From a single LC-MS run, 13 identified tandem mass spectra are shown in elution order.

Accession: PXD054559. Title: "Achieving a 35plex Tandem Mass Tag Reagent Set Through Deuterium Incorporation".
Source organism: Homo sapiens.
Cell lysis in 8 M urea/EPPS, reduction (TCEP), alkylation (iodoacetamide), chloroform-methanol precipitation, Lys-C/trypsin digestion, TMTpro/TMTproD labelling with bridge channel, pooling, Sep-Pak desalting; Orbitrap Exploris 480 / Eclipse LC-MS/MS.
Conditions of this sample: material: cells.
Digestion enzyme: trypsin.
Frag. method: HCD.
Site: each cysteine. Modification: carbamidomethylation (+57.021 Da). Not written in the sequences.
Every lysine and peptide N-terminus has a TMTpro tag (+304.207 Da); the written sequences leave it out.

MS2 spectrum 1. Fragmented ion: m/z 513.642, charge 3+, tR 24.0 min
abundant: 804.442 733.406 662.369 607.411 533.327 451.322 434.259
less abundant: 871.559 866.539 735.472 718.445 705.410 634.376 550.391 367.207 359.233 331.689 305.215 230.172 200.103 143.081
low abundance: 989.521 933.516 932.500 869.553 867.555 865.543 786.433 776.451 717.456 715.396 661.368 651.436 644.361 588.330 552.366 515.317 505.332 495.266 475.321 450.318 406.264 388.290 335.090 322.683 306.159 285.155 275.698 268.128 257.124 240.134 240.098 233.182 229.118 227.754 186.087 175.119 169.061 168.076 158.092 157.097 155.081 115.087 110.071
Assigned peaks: 451.322 [y1]; 550.391 [y2]; 275.698 [y2^2]; 607.411 [y3]; 735.472 [y4]; 434.259 [b1]; 533.327 [b2]; 662.369 [b3]; 733.406 [b4]; 804.442 [b5]; 932.500 [b6]; 989.521 [b7]; 717.456 [y4-18]; 718.445 [y4-17]; 515.317 [b2-18]; 644.361 [b3-18]; 715.396 [b4-18]; 786.433 [b5-18]; 406.264 [a1]; 505.332 [a2]; 634.376 [a3]; 705.410 [a4]; 776.451 [a5]; 115.087 [int. AA-28]; 143.081 [int. AA]; 157.097 [int. GV]; 158.092 [int. QG-28]; 186.087 [int. QG]; 200.103 [int. AQ]; 229.118 [int. VE]; 257.124 [int. AQG]; 285.155 [int. QGV]; 305.215 [intact tag]
Putative peptide: EVEAAQGVK
Probability: 0.99
Calculated mass: 1537.8961 Da
Source protein: Eukaryotic translation initiation factor 5B (EIF5B, O60841)
Organism: Homo sapiens

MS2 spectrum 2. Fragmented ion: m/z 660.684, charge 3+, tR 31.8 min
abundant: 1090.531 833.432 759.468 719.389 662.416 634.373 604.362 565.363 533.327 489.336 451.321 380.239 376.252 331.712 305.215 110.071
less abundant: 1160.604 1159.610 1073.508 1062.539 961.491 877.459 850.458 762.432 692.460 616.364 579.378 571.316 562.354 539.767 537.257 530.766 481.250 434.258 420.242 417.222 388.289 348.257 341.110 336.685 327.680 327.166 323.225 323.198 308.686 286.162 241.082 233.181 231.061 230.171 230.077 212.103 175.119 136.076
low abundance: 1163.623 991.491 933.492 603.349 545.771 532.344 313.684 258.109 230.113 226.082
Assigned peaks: 451.321 [y1]; 565.363 [y2]; 662.416 [y3]; 331.712 [y3^2]; 759.468 [y4]; 380.239 [y4^2]; 376.252 [b1]; 489.336 [b2]; 604.362 [b3]; 719.389 [b4]; 833.432 [b5]; 961.491 [b6]; 1090.531 [b7]; 323.198 [y3-17^2]; 1073.508 [b7-17]; 348.257 [a1]; 933.492 [a6]; 1062.539 [a7]; 212.103 [int. PN]; 230.077 [int. DN]; 230.113 [int. QE-28]; 231.061 [int. DD]; 258.109 [int. QE]; 305.215 [intact tag]
Putative peptide: AIDDNQEMPPNK
Probability: 0.99
Calculated mass: 1979.0279 Da
Source protein: THO complex subunit 2 (THOC2, Q8NI27)
Organism: Homo sapiens

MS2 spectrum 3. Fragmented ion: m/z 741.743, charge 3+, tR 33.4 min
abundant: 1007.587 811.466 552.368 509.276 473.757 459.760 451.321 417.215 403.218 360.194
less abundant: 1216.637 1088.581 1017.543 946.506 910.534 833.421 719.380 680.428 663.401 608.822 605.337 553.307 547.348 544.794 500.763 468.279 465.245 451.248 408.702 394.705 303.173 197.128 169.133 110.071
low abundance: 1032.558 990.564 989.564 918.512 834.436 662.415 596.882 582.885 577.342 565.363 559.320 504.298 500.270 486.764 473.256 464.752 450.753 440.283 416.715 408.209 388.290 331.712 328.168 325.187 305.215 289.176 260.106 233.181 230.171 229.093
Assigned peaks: 451.321 [y1]; 552.368 [y2]; 680.428 [y3]; 811.466 [y4]; 910.534 [y5]; 1007.587 [y6]; 504.298 [y6^2]; 468.279 [b1]; 605.337 [b2]; 303.173 [b2^2]; 719.380 [b3]; 360.194 [b3^2]; 833.421 [b4]; 417.215 [b4^2]; 946.506 [b5]; 473.757 [b5^2]; 1017.543 [b6]; 509.276 [b6^2]; 1088.581 [b7]; 544.794 [b7^2]; 1216.637 [b8]; 608.822 [b8^2]; 662.415 [y3-18]; 663.401 [y3-17]; 331.712 [y3-18^2]; 990.564 [y6-17]; 559.320 [y7-18^2]; 408.209 [b4-18^2]; 408.702 [b4-17^2]; 464.752 [b5-18^2]; 465.245 [b5-17^2]; 500.270 [b6-18^2]; 500.763 [b6-17^2]; 440.283 [a1]; 577.342 [a2]; 918.512 [a5]; 169.133 [int. PV-28]; 197.128 [int. PV]; 229.093 [int. NN]; 260.106 [int. MQ]; 325.187 [int. QPV]; 328.168 [int. PVM]; 110.071 [imm. H]; 305.215 [intact tag]
Putative peptide: YHNNLAAQPVMQTK
Probability: 0.99
Calculated mass: 2222.2127 Da
Source protein: Kelch-like protein 36 (KLHL36, Q8N4N3)
Organism: Homo sapiens

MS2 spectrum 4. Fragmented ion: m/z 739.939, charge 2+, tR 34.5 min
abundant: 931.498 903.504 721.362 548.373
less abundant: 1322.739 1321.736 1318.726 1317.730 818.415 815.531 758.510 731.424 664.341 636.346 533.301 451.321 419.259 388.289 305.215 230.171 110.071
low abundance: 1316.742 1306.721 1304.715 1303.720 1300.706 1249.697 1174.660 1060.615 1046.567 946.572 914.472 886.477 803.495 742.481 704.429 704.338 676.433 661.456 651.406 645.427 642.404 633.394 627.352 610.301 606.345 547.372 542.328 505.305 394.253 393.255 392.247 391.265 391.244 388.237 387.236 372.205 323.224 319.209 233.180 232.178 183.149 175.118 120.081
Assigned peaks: 451.321 [y1]; 548.373 [y2]; 661.456 [y3]; 758.510 [y4]; 815.531 [y5]; 946.572 [y6]; 1060.615 [y7]; 419.259 [b1]; 533.301 [b2]; 664.341 [b3]; 721.362 [b4]; 818.415 [b5]; 931.498 [b6]; 704.338 [b4-17]; 914.472 [b6-17]; 391.265 [a1]; 505.305 [a2]; 636.346 [a3]; 903.504 [a6]; 731.424 [precursor-17^2]; 305.215 [intact tag]
Putative peptide: NNMGPIPK
Probability: 0.99
Calculated mass: 1477.8572 Da
Source protein: Transcriptional repressor NF-X1 (NFX1, Q12986)
Organism: Homo sapiens

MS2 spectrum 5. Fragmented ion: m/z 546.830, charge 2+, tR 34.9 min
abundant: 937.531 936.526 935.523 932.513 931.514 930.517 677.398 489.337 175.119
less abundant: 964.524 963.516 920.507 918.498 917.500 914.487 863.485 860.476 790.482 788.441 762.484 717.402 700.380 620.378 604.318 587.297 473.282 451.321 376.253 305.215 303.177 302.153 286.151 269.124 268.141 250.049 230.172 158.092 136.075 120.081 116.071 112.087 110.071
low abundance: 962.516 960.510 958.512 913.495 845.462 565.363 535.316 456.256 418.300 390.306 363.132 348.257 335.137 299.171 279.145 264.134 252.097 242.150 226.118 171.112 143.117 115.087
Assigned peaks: 175.119 [y1]; 303.177 [y2]; 473.282 [y4]; 604.318 [y5]; 717.402 [y6]; 376.253 [b1]; 489.337 [b2]; 620.378 [b3]; 677.398 [b4]; 790.482 [b5]; 158.092 [y1-17]; 286.151 [y2-17]; 456.256 [y4-17]; 587.297 [y5-17]; 700.380 [y6-17]; 348.257 [a1]; 762.484 [a5]; 299.171 [int. GLQ]; 302.153 [int. LMG]; 112.087 [imm. R-17]; 305.215 [intact tag]
Putative peptide: ALMGLQR
Probability: 0.99
Calculated mass: 1091.6446 Da
Source protein: Tetratricopeptide repeat protein 31 (TTC31, Q49AM3)
Organism: Homo sapiens

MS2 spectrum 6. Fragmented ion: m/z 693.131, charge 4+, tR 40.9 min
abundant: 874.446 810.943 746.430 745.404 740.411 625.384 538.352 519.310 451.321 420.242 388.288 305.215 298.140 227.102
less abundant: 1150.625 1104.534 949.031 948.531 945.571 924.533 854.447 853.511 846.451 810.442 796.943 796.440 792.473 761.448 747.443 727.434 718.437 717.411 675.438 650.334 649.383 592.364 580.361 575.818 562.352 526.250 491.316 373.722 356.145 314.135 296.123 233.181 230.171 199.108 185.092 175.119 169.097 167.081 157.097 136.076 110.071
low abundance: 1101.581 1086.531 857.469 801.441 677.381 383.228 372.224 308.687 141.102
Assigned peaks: 451.321 [y1]; 538.352 [y2]; 625.384 [y3]; 740.411 [y4]; 924.533 [y6]; 1150.625 [y8]; 575.818 [y8^2]; 948.531 [y12^2]; 420.242 [b1]; 519.310 [b2]; 745.404 [b4]; 874.446 [b5]; 810.442 [b9^2]; 801.441 [b9-18^2]; 491.316 [a2]; 717.411 [a4]; 846.451 [a5]; 157.097 [int. PS-28]; 167.081 [int. PS-18]; 185.092 [int. PS]; 199.108 [int. PE-28]; 227.102 [int. PE]; 296.123 [int. EPS-18]; 298.140 [int. PEA]; 314.135 [int. EPS]; 356.145 [int. PEE]; 526.250 [int. PEALD]; 562.352 [int. EK]; 649.383 [int. SEK]; 305.215 [intact tag]; 810.943 [b9^2+i]; 949.031 [y12^2+i]
Putative peptide: DVPEEPSEKPEALDSSK
Probability: 0.99
Calculated mass: 2768.4902 Da
Source protein: Zinc finger FYVE domain-containing protein 26 (ZFYVE26, Q68DK2)
Organism: Homo sapiens

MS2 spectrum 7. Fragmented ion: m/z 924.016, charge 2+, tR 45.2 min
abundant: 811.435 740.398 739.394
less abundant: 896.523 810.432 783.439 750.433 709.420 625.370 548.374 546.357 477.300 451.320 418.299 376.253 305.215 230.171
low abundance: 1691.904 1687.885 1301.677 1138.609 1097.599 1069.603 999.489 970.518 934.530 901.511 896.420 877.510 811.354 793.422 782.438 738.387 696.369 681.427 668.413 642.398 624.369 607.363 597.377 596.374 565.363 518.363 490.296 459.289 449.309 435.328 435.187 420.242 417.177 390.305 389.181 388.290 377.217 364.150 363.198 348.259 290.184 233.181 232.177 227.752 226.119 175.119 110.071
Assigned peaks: 451.320 [y1]; 750.433 [y4]; 970.518 [y6]; 1138.609 [y8]; 1301.677 [y9]; 418.299 [b1]; 546.357 [b2]; 709.420 [b3]; 877.510 [b5]; 934.530 [b6]; 1097.599 [b7]; 390.305 [a1]; 518.363 [a2]; 681.427 [a3]; 1069.603 [a7]; 305.215 [intact tag]
Putative peptide: LQYPAGYPSDK
Probability: 0.90
Calculated mass: 1846.0122 Da
Source protein: E3 ubiquitin-protein ligase UHRF2 (UHRF2, Q96PU4)
Organism: Homo sapiens

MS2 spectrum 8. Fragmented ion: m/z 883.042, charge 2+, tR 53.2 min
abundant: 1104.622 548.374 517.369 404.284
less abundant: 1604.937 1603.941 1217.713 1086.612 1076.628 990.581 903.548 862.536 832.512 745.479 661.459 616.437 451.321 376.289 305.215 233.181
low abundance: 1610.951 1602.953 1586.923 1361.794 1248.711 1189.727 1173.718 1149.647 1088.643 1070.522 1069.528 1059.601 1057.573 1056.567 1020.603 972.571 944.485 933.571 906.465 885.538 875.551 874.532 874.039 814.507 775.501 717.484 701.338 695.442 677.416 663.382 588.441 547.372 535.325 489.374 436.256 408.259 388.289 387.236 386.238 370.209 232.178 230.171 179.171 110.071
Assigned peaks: 451.321 [y1]; 548.374 [y2]; 661.459 [y3]; 775.501 [y4]; 862.536 [y5]; 933.571 [y6]; 1020.603 [y7]; 1149.647 [y8]; 1248.711 [y9]; 1361.794 [y10]; 404.284 [b1]; 517.369 [b2]; 616.437 [b3]; 745.479 [b4]; 832.512 [b5]; 903.548 [b6]; 990.581 [b7]; 1104.622 [b8]; 1217.713 [b9]; 814.507 [b5-18]; 885.538 [b6-18]; 972.571 [b7-18]; 1086.612 [b8-18]; 376.289 [a1]; 489.374 [a2]; 588.441 [a3]; 717.484 [a4]; 875.551 [a6]; 1076.628 [a8]; 874.039 [precursor-18^2]; 874.532 [precursor-17^2]; 305.215 [intact tag]
Putative peptide: VIVESASNIPK
Probability: 0.99
Calculated mass: 1764.0642 Da
Source protein: Myoferlin (MYOF, Q9NZM1)
Organism: Homo sapiens

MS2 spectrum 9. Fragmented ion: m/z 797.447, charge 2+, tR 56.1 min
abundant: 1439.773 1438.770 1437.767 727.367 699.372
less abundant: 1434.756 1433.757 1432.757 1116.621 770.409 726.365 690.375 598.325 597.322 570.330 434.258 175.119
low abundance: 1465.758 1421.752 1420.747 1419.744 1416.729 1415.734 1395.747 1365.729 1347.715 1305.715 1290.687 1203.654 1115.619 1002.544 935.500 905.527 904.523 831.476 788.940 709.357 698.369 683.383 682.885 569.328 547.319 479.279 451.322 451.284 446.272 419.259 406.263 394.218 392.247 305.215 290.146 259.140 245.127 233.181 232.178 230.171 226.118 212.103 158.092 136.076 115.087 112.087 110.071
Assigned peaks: 175.119 [y1]; 446.272 [y4]; 547.319 [y5]; 904.523 [y8]; 1115.619 [y10]; 392.247 [b1]; 479.279 [b2]; 690.375 [b4]; 158.092 [y1-17]; 259.140 [y2-17]; 451.284 [a2]; 788.940 [precursor-17^2]; 112.087 [imm. R-17]; 305.215 [intact tag]
Putative peptide: SSPNPFITGLTR
Probability: 0.90
Calculated mass: 1592.8847 Da
Source protein: Synaptojanin-1 (SYNJ1, O43426)
Organism: Homo sapiens

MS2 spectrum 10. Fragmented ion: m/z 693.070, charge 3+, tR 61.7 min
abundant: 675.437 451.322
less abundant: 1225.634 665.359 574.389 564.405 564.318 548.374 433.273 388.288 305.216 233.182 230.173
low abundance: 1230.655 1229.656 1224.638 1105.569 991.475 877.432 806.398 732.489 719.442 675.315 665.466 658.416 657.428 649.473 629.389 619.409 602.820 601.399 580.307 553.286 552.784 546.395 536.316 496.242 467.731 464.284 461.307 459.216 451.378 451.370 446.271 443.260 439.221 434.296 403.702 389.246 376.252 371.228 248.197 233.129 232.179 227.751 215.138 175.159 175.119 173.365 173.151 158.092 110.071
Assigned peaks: 451.322 [y1]; 548.374 [y2]; 619.409 [y3]; 732.489 [y4]; 806.398 [b6]; 877.432 [b7]; 991.475 [b9]; 434.296 [y1-17]; 601.399 [y3-18]; 305.216 [intact tag]
Putative peptide: SGDGANAGGLVAAIAPK
Probability: 0.90
Calculated mass: 2076.1824 Da
Source protein: Zinc finger protein 609 (ZNF609, O15014)
Organism: Homo sapiens

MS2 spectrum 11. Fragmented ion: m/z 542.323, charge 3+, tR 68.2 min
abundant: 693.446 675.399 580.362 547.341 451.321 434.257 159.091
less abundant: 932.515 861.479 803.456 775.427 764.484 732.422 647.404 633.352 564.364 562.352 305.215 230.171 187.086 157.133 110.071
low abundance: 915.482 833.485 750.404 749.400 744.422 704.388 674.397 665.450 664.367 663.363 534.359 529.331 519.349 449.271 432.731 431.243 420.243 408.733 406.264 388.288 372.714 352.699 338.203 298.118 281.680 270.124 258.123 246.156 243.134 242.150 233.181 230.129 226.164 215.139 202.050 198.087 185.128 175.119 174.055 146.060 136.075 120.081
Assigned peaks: 451.321 [y1]; 226.164 [y1^2]; 580.362 [y2]; 693.446 [y3]; 764.484 [y4]; 434.257 [b1]; 547.341 [b2]; 675.399 [b3]; 861.479 [b4]; 932.515 [b5]; 562.352 [y2-18]; 281.680 [y2-18^2]; 529.331 [b2-18]; 915.482 [b5-17]; 406.264 [a1]; 519.349 [a2]; 647.404 [a3]; 833.485 [a4]; 157.133 [int. AL-28]; 185.128 [int. AL]; 215.139 [int. LE-28]; 230.129 [int. WA-28]; 242.150 [int. LQ]; 243.134 [int. LE]; 258.123 [int. WA]; 159.091 [imm. W]; 305.215 [intact tag]
Putative peptide: ELQWALEK
Probability: 0.99
Calculated mass: 1623.9481 Da
Source protein: A-kinase anchor protein 9 (AKAP9, Q99996)
Organism: Homo sapiens

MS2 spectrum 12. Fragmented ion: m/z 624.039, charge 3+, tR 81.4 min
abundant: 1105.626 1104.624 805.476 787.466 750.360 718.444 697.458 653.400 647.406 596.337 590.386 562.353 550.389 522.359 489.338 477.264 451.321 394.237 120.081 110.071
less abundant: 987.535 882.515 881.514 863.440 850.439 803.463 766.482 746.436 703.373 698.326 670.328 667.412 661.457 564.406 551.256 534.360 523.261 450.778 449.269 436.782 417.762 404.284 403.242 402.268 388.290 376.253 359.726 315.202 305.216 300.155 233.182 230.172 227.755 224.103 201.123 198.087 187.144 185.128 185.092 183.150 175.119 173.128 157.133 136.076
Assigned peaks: 451.321 [y1]; 522.359 [y2]; 653.400 [y3]; 766.482 [y4]; 881.514 [y5]; 376.253 [b1]; 489.338 [b2]; 590.386 [b3]; 647.406 [b4]; 718.444 [b5]; 805.476 [b6]; 1104.624 [b9]; 787.466 [b6-18]; 300.155 [int. LAD]; 305.216 [intact tag]; 882.515 [y5+i]
Putative peptide: AITGASLADIMAK
Probability: 0.99
Calculated mass: 1869.0891 Da
Source protein: Large ribosomal subunit protein eL24 (RPL24, P83731)
Organism: Homo sapiens

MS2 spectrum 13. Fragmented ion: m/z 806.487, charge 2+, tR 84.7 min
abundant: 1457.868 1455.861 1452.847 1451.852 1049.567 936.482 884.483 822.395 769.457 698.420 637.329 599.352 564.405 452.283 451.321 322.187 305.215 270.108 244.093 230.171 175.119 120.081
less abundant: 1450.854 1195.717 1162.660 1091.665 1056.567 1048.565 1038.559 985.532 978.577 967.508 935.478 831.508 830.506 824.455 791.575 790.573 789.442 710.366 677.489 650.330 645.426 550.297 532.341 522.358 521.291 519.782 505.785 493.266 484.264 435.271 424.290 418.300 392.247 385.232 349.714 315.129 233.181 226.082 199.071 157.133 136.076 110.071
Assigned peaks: 451.321 [y1]; 564.405 [y2]; 677.489 [y3]; 790.573 [y4]; 392.247 [b1]; 521.291 [b2]; 822.395 [b4]; 935.478 [b5]; 1048.565 [b6]; 305.215 [intact tag]
Putative peptide: SEWDILLK
Probability: 0.99
Calculated mass: 1610.9529 Da
Source protein: S-adenosylmethionine decarboxylase proenzyme (AMD1, P17707)
Organism: Homo sapiens